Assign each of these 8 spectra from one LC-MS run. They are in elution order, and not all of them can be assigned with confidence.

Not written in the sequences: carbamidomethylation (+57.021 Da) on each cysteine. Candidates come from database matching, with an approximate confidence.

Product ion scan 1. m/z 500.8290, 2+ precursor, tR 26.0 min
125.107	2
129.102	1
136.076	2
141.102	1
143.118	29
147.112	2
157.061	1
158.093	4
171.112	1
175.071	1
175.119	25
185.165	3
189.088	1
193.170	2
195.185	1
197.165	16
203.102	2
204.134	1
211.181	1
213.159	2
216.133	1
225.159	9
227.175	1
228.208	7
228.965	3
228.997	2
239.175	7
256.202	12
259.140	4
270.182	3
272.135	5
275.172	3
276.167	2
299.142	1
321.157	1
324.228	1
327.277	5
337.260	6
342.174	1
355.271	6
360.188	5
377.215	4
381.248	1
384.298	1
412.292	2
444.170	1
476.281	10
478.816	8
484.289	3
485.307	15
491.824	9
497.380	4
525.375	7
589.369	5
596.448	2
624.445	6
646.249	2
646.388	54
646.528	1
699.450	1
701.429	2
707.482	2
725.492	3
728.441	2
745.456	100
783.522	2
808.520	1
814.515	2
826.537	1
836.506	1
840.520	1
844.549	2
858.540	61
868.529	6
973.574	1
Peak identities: int GI-CO at 143.118 | y1-NH3+ at 158.093 | int GI at 171.112 | y1+ at 175.119 | int LV-CO at 185.165 | int TT at 203.102 | int LV at 213.159 | a2+ at 228.208 | b2-NH3+ at 239.175 | b2+ at 256.202 | y2-NH3+ at 259.140 | int LVG at 270.182 | y2+ at 276.167 | a3+ at 327.277 | b3-H2O+ at 337.260 | b3+ at 355.271 | y3-NH3+ at 360.188 | y3+ at 377.215 | a4+ at 384.298 | b4+ at 412.292 | y4+ at 476.281 | prec-H2O++ at 491.824 | a5+ at 497.380 | b5+ at 525.375 | y5+ at 589.369 | a6+ at 596.448 | b6+ at 624.445 | y6+ at 646.388 | b7-H2O+ at 707.482 | b7+ at 725.492 | y7+ at 745.456 | b8+ at 826.537 | y8+ at 858.540
Best candidate: K[+14.0157]LVGIVTTR
Reliability: 0.90

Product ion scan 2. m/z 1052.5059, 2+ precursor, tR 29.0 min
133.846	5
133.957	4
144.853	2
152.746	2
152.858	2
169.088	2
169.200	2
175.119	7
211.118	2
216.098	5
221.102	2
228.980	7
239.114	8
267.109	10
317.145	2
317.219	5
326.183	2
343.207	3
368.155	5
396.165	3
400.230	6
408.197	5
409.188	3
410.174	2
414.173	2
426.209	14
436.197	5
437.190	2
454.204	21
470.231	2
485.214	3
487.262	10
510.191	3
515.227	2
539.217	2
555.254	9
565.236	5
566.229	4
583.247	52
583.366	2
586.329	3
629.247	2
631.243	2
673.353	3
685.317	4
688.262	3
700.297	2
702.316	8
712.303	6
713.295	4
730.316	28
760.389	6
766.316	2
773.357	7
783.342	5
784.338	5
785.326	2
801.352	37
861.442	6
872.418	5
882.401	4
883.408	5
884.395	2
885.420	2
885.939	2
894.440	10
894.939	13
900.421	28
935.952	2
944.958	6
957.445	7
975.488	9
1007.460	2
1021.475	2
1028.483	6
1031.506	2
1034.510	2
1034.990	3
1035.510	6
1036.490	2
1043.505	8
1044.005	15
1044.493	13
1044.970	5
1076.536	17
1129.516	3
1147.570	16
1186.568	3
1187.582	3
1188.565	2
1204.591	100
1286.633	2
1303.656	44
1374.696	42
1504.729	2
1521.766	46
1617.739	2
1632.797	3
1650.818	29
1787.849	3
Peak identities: no assignments
Best candidate: unassigned

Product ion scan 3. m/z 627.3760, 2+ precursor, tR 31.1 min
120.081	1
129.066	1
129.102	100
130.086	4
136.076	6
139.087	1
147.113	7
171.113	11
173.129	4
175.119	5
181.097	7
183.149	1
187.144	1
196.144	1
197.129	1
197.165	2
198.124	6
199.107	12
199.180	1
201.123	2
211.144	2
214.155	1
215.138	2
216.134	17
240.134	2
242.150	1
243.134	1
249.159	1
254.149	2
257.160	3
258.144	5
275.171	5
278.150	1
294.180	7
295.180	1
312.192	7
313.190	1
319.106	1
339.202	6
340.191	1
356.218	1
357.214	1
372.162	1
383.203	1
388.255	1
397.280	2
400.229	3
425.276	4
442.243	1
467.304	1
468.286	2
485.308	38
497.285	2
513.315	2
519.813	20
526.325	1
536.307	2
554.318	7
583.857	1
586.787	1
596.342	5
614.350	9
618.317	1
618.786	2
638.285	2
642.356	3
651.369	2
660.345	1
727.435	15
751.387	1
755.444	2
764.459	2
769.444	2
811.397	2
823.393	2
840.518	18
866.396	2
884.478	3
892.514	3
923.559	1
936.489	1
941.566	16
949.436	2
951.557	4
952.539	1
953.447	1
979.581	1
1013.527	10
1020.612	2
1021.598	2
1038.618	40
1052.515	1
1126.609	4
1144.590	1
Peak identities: y1-H2O+ at 129.102 | y1-NH3+ at 130.086 | y1+ at 147.113 | int PL-CO at 183.149 | int TL-CO at 187.144 | int TL-H2O at 197.129 | b2-H2O+ at 198.124 | b2-NH3+ at 199.107 | int PL at 211.144 | int LQ-CO at 214.155 | int TL at 215.138 | b2+ at 216.134 | int LQ at 242.150 | int LE at 243.134 | y2-H2O+ at 257.160 | y2-NH3+ at 258.144 | y2+ at 275.171 | b6-NH3++ at 312.192 | b3+ at 313.190 | int PLQ at 339.202 | int LLE at 356.218 | y3+ at 388.255 | int PTLL at 425.276 | y4+ at 485.308 | y9++ at 519.813 | b10++ at 554.318 | y10++ at 583.857 | y5-H2O+ at 596.342 | y5+ at 614.350 | int PTLLEP at 651.369 | y6+ at 727.435 | b7+ at 769.444 | y7+ at 840.518 | y8-H2O+ at 923.559 | y8+ at 941.566 | b9+ at 979.581 | y9-H2O+ at 1020.612 | y9-NH3+ at 1021.598 | y9+ at 1038.618
Best candidate: SKPTLLEPLQK
Reliability: 0.99
Specificity: one end was not made by the enzyme

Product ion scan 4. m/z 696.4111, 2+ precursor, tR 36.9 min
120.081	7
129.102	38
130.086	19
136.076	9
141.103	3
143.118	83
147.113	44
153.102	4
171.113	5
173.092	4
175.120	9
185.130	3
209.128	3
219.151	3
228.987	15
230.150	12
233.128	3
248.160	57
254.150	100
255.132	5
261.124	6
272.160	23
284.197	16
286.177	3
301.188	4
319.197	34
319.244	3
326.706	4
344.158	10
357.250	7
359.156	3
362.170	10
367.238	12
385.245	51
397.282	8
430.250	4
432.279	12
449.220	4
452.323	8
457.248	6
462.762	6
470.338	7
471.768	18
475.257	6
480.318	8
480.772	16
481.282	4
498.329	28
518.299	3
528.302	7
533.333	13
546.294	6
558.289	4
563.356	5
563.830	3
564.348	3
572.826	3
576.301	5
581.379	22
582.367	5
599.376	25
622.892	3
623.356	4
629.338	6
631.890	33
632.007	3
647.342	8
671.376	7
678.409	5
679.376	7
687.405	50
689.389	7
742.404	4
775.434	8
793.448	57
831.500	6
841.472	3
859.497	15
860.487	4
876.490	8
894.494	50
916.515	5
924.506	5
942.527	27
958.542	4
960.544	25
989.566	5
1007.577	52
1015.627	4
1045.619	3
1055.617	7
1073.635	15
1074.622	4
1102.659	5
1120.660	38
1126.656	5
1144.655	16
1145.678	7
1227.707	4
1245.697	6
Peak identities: y1-H2O+ at 129.102 | y1-NH3+ at 130.086 | Imm-Y at 136.076 | y1+ at 147.113 | int AT at 173.092 | int LA at 185.130 | y2-H2O+ at 230.150 | int PY-CO at 233.128 | y2+ at 248.160 | b2-H2O+ at 254.150 | b2-NH3+ at 255.132 | int PY at 261.124 | b2+ at 272.160 | int TLA at 286.177 | y3-H2O+ at 301.188 | y3+ at 319.197 | int TPY-H2O at 344.158 | a3+ at 357.250 | int TPY at 362.170 | b3-H2O+ at 367.238 | b3+ at 385.245 | b7++ at 430.250 | y4+ at 432.279 | b8-H2O++ at 471.768 | int ITPY at 475.257 | b4-H2O+ at 480.318 | b8++ at 480.772 | b4+ at 498.329 | y5+ at 533.333 | int PYTLA at 546.294 | b10-H2O++ at 563.830 | b5+ at 599.376 | b11++ at 623.356 | y11++ at 631.890 | int PYTLAT at 647.342 | prec-H2O++ at 687.405 | y7-H2O+ at 775.434 | y7+ at 793.448 | a7+ at 831.500 | b7+ at 859.497 | y8-H2O+ at 876.490 | y8+ at 894.494 | b8-H2O+ at 942.527 | b8+ at 960.544 | y9-H2O+ at 989.566 | y9+ at 1007.577 | b9-H2O+ at 1055.617 | y10-H2O+ at 1102.659 | y10+ at 1120.660 | b10-H2O+ at 1126.656 | b10+ at 1144.655 | b11-H2O+ at 1227.707 | b11+ at 1245.697
Best candidate: EK[+14.0157]IITPYTLATK
Reliability: 0.85

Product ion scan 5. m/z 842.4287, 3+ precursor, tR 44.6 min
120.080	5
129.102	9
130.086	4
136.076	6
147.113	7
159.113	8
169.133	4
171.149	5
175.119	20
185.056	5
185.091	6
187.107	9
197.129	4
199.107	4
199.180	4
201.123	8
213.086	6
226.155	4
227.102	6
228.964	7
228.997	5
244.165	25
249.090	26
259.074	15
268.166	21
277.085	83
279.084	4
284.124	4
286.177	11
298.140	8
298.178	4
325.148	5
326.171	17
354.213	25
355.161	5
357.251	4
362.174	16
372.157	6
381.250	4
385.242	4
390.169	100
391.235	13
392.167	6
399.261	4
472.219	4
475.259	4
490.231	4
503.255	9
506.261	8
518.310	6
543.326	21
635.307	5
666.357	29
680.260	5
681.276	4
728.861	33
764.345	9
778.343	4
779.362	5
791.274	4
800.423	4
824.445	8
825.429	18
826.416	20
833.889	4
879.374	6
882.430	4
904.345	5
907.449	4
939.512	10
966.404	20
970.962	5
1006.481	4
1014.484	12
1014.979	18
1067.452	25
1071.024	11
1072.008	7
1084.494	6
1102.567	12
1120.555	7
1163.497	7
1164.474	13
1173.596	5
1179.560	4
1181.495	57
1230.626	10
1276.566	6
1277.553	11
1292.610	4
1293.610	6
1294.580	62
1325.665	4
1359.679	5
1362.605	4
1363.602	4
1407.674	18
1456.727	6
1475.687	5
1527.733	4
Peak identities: no assignments
Best candidate: no reliable match

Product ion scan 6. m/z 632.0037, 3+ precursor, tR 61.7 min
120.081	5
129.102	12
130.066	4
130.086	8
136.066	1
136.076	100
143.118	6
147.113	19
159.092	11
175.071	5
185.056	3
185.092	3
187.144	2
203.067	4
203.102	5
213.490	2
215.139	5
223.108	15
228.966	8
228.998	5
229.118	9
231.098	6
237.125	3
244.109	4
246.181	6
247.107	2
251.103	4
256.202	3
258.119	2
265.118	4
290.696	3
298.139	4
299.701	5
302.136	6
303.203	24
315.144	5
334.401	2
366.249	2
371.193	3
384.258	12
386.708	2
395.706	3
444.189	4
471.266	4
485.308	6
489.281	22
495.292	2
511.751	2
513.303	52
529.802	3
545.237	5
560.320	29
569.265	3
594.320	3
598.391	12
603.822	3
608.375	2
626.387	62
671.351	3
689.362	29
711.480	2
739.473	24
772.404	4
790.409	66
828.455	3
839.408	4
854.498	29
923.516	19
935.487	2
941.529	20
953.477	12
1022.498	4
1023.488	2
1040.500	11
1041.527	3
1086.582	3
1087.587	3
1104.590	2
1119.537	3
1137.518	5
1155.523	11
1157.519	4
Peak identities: y1-H2O+ at 129.102 | y1-NH3+ at 130.086 | Imm-Y at 136.076 | y1+ at 147.113 | Imm-W at 159.092 | int DS-CO at 175.071 | int DS-H2O at 185.056 | int DS at 203.067 | int TE-CO at 203.102 | int SY-CO at 223.108 | int LD at 229.118 | int TE at 231.098 | int YT-CO at 237.125 | int WG at 244.109 | y2+ at 246.181 | int YT-H2O at 247.107 | int SY at 251.103 | b2+ at 256.202 | int YT at 265.118 | int TEA at 302.136 | y3+ at 303.203 | int AWG at 315.144 | b3-H2O+ at 366.249 | int LQE at 371.193 | b3+ at 384.258 | y7-H2O++ at 386.708 | y7++ at 395.706 | int EAWG at 444.189 | b8++ at 471.266 | a4+ at 485.308 | y4+ at 489.281 | b4-H2O+ at 495.292 | y9-H2O++ at 511.751 | b4+ at 513.303 | y5+ at 560.320 | y10-H2O++ at 569.265 | b10-H2O++ at 594.320 | a5+ at 598.391 | b5-H2O+ at 608.375 | b5+ at 626.387 | y6-H2O+ at 671.351 | y6+ at 689.362 | a6+ at 711.480 | b6+ at 739.473 | y7-H2O+ at 772.404 | y7+ at 790.409 | b7+ at 854.498 | b8-H2O+ at 923.516 | b8+ at 941.529 | y8+ at 953.477 | y9-H2O+ at 1022.498 | y9-NH3+ at 1023.488 | y9+ at 1040.500 | b9-H2O+ at 1086.582 | b9-H2O+ 13C at 1087.587 | b9+ at 1104.590 | y10-H2O+ at 1137.518 | y10+ at 1155.523
Best candidate: K[+14.0157]LQEILDSYTEAWGVK
Reliability: 0.90

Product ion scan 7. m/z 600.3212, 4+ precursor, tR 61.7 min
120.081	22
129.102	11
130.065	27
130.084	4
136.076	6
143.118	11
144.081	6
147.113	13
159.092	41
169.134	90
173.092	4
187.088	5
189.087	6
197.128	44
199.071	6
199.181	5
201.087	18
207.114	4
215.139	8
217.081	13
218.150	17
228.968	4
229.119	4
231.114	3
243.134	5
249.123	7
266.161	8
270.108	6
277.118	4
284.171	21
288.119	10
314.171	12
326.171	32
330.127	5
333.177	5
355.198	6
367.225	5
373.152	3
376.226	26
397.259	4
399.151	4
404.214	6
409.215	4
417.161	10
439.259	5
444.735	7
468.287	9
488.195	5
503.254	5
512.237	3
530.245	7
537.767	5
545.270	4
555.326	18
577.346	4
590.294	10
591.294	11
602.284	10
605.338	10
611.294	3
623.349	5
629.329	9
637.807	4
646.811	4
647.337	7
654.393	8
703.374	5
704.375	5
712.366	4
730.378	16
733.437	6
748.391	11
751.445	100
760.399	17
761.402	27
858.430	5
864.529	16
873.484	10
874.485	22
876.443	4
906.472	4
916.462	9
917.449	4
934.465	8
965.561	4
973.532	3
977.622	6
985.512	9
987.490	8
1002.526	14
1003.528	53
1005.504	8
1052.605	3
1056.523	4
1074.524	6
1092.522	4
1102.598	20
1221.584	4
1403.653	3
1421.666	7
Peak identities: Imm-F at 120.081 | y1-H2O+ at 129.102 | y1-NH3+ at 130.084 | y1+ at 147.113 | Imm-W at 159.092 | a2+ at 249.123 | y2-H2O+ at 266.161 | int ASE-H2O at 270.108 | b2+ at 277.118 | y2+ at 284.171 | int ASE at 288.119 | int AEI at 314.171 | int EAE at 330.127 | int PVSA at 355.198 | y7-H2O++ at 367.225 | y7++ at 376.226 | y3+ at 397.259 | int SEAE at 417.161 | y4+ at 468.287 | b8++ at 503.254 | b9-H2O++ at 537.767 | int K[+14.0157]DTW at 545.270 | y5+ at 555.326 | b10-H2O++ at 602.284 | int PVSALH at 605.338 | b10++ at 611.294 | b5-H2O+ at 629.329 | b11-H2O++ at 637.807 | b11++ at 646.811 | b5+ at 647.337 | y6+ at 654.393 | b6-H2O+ at 730.378 | y7-H2O+ at 733.437 | b6+ at 748.391 | y7+ at 751.445 | y8+ at 864.529 | a7+ at 906.472 | b7-H2O+ at 916.462 | b7-NH3+ at 917.449 | b7+ at 934.465 | y9+ at 977.622 | b8-H2O+ at 987.490 | b8+ at 1005.504 | b9-H2O+ at 1074.524 | b9+ at 1092.522 | b10+ at 1221.584 | b12-H2O+ at 1403.653 | b12+ at 1421.666
Best candidate: EFIK[+14.0157]DTWASEAEIIPVSALHK
Reliability: 0.50
Alternative assignments: EFIKD[+14.0157]TWASEAEIIPVSALHK (confidence 0.35)
The site of the modification is ambiguous.

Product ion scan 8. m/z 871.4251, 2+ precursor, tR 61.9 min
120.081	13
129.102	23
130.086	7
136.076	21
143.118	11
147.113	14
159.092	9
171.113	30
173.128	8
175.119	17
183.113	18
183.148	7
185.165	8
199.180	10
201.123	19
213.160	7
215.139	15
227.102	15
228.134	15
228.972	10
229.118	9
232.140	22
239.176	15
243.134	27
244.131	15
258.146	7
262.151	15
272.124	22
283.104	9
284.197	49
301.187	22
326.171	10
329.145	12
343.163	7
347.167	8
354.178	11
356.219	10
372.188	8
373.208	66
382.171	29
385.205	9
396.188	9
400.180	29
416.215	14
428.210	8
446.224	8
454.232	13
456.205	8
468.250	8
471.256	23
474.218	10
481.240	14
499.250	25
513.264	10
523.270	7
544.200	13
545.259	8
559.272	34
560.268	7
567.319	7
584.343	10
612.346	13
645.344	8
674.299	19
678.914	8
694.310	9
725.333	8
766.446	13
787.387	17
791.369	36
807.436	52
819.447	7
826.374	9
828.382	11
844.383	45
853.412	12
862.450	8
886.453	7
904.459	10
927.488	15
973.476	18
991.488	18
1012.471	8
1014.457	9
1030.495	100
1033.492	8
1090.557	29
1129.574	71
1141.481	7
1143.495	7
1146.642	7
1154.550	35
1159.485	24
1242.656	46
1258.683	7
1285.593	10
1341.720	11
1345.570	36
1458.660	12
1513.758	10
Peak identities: Imm-Y at 136.076 | a2+ at 173.128 | y1+ at 175.119 | b2-H2O+ at 183.113 | b2+ at 201.123 | y2+ at 232.140 | y3+ at 347.167 | a5+ at 446.224 | b5-H2O+ at 456.205 | b5+ at 474.218 | y7+ at 819.447 | y9-CH4SO+ at 927.488 | y9-H2O+ at 973.476 | y9+ at 991.488 | y10-CH4SO+ at 1090.557 | y10+ at 1154.550
Best candidate: ISESGIYGDLVM[+15.9949]IDGR via the M+1 peak
Reliability: 0.85

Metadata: Conditions of this sample: organism: Metallosphaera javensis and Candidatus Micrarchaeota ARM-1; material: whole cells; treatment: co-culture with symbiont ARM-1. Digested with trypsin. Measured on Orbitrap Exploris 480 (HCD).